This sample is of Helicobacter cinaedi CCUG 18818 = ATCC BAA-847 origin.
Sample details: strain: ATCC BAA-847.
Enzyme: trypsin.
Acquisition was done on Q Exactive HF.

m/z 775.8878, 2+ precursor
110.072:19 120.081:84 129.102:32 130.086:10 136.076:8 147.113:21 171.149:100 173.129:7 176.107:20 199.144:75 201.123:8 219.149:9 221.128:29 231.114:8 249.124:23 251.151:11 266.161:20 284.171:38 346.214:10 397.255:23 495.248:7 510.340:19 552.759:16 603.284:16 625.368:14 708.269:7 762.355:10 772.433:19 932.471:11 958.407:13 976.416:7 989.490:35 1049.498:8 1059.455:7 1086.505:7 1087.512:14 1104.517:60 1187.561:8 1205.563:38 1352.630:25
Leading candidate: VVFTN[Deamidated]GC[Carbamidomethyl]FDILHK
Match probability: 99%
Modified residues: deamidation on N5 and carbamidomethylation on C7; Molecular formula: C71H107N17O20S; Theoretical neutral mass: 1549.7599 Da; Error: +0.7 ppm; Matched intensity: 87%; Backbone bonds with an ion: 11 of 12; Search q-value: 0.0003
Peak identities:
y1	147.113
y2	284.171
y3	397.255
y4	510.340
y5	625.368
y6	772.433
y7	932.471
y8	989.490
y8(2+)	495.248
y9	1104.517
y9(2+)	552.759
y10	1205.563
y10(2+)	603.284
y11	1352.630
b2	199.144
b3	346.214
y1-H2O	129.102
y1-NH3	130.086
y2-H2O	266.161
y9-H2O	1086.505
y10-H2O	1187.561
a2	171.149
FT-CO internal	221.128
FT-H2O internal	231.114
FT internal	249.124
LH internal	251.151
immonium H	110.072
immonium F	120.081